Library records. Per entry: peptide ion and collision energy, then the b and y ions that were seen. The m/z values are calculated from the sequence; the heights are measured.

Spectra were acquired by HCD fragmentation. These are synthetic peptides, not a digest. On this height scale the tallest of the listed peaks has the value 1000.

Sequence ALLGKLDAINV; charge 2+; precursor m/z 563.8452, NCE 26
895.561 (int. 1000) b9
232.129 (int. 862) y2
185.128 (int. 633) b2
942.562 (int. 580) y9
782.477 (int. 562) b8
829.478 (int. 418) y8
711.440 (int. 417) b7
1009.604 (int. 254) b10
118.086 (int. 221) y1
483.329 (int. 127) b5
298.213 (int. 113) b3
505.306 (int. 85) b10^2+
596.413 (int. 73) b6
471.785 (int. 68) y9^2+
355.234 (int. 39) b4
448.284 (int. 35) b9^2+
345.213 (int. 35) y3
391.742 (int. 34) b8^2+
772.456 (int. 30) y7
528.327 (int. 20) y10^2+
416.250 (int. 15) y4
356.224 (int. 14) b7^2+
644.361 (int. 13) y6

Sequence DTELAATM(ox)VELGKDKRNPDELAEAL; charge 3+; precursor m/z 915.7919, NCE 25
1144.084 (int. 1000) y21^2+
346.124 (int. 771) b3
1108.565 (int. 751) y20^2+
1073.046 (int. 533) y19^2+
459.209 (int. 361) b4
530.246 (int. 330) b5
217.082 (int. 301) b2
203.139 (int. 235) y2
601.283 (int. 192) b6
887.954 (int. 174) b16^2+
1207.597 (int. 160) b22^2+
132.102 (int. 116) y1
949.005 (int. 115) y17^2+
1265.147 (int. 109) y23^2+

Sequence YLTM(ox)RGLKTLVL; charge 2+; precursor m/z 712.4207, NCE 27
646.873 (int. 1000) b11^2+
597.339 (int. 710) b10^2+
851.444 (int. 390) b7
540.797 (int. 383) b9^2+
277.155 (int. 259) b2
979.539 (int. 210) b8
231.170 (int. 203) y2
574.347 (int. 119) y10^2+
490.273 (int. 96) b8^2+
573.397 (int. 70) y5
1080.587 (int. 63) b9
1147.687 (int. 58) y10
1193.671 (int. 57) b10
378.202 (int. 50) b3
445.302 (int. 44) y4
630.889 (int. 36) y11^2+
344.254 (int. 31) y3
738.360 (int. 23) b6
132.102 (int. 17) y1
743.503 (int. 11) y7
1046.639 (int. 9) y9
525.238 (int. 8) b4
426.226 (int. 7) b7^2+
523.823 (int. 7) y9^2+

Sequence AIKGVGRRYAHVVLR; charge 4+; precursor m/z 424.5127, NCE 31
504.307 (int. 1000) y13^3+
542.002 (int. 177) y14^3+
461.609 (int. 171) y12^3+
175.119 (int. 69) y1
605.352 (int. 35) b11^2+
387.271 (int. 35) y3
486.340 (int. 26) y4
185.128 (int. 24) b2
288.203 (int. 19) y2
403.904 (int. 9) b11^3+
409.579 (int. 6) y10^3+
623.399 (int. 6) y5
436.926 (int. 6) b12^3+
442.602 (int. 6) y11^3+
507.644 (int. 6) b14^3+
691.910 (int. 5) y12^2+
312.203 (int. 5) y5^2+
613.865 (int. 4) y10^2+
507.304 (int. 4) y8^2+
501.304 (int. 4) b9^2+
857.499 (int. 4) y7

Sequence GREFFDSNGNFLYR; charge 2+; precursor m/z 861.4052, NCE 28
970.474 (int. 1000) y8
752.336 (int. 984) b6
175.119 (int. 233) y1
1085.501 (int. 117) y9
1232.569 (int. 97) y10
636.276 (int. 91) b11^2+
214.130 (int. 75) b2
1379.638 (int. 68) y11
883.442 (int. 66) y7
769.399 (int. 62) y6
1384.628 (int. 60) b12
1271.544 (int. 58) b11
1124.476 (int. 56) b10
338.182 (int. 56) y2
1547.691 (int. 55) b13
343.172 (int. 53) b3
953.411 (int. 51) b8
1508.680 (int. 51) y12
451.266 (int. 49) y3
637.309 (int. 47) b5
839.368 (int. 45) b7
598.335 (int. 36) y4
562.741 (int. 29) b10^2+
490.241 (int. 28) b4
712.378 (int. 26) y5
692.818 (int. 21) b12^2+
1010.433 (int. 12) b9
690.323 (int. 11) y11^2+
832.894 (int. 9) y13^2+

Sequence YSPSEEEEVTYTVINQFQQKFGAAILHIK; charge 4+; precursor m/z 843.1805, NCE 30
928.531 (int. 1000) y16^2+
871.989 (int. 801) y15^2+
1028.589 (int. 632) y18^2+
978.065 (int. 534) y17^2+
1040.540 (int. 356) y27^3+
1160.644 (int. 313) y20^2+
251.103 (int. 303) b2
750.938 (int. 298) y13^2+
1110.120 (int. 268) y19^2+
814.967 (int. 257) y14^2+
822.520 (int. 206) y8
348.155 (int. 145) b3
397.256 (int. 133) y3
969.588 (int. 132) y9
147.113 (int. 127) y1
510.340 (int. 123) y4
619.356 (int. 121) y16^3+
951.358 (int. 111) b8
260.197 (int. 97) y2
1050.426 (int. 90) b9
694.461 (int. 67) y6
740.416 (int. 61) y19^3+
564.230 (int. 59) b5

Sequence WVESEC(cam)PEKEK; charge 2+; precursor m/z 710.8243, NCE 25
1135.494 (int. 1000) y9
286.155 (int. 481) b2
568.250 (int. 429) y9^2+
1006.451 (int. 384) y8
617.785 (int. 224) y10^2+
790.376 (int. 218) y6
630.346 (int. 188) y5
415.198 (int. 157) b3
1234.562 (int. 115) y10
919.419 (int. 97) y7
147.113 (int. 88) y1
404.250 (int. 78) y3
276.155 (int. 68) y2
1274.536 (int. 62) b10
791.303 (int. 49) b6
1145.493 (int. 36) b9
1017.398 (int. 33) b8
631.272 (int. 33) b5
502.230 (int. 27) b4
503.729 (int. 22) y8^2+
637.772 (int. 19) b10^2+
533.293 (int. 9) y4

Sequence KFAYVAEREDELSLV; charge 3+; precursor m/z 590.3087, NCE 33
118.086 (int. 1000) y1
669.820 (int. 856) b11^2+
769.878 (int. 751) b13^2+
726.362 (int. 500) b12^2+
231.170 (int. 413) y2
605.299 (int. 260) b10^2+
510.271 (int. 122) b4
609.340 (int. 120) b5
826.420 (int. 118) b14^2+
276.171 (int. 112) b2
747.378 (int. 84) y13^2+
347.208 (int. 83) b3
630.328 (int. 29) y11^2+
809.419 (int. 29) b7
483.264 (int. 29) b8^2+
547.785 (int. 25) b9^2+
318.202 (int. 20) y3
1338.632 (int. 20) b11
1209.590 (int. 16) b10
405.213 (int. 11) b7^2+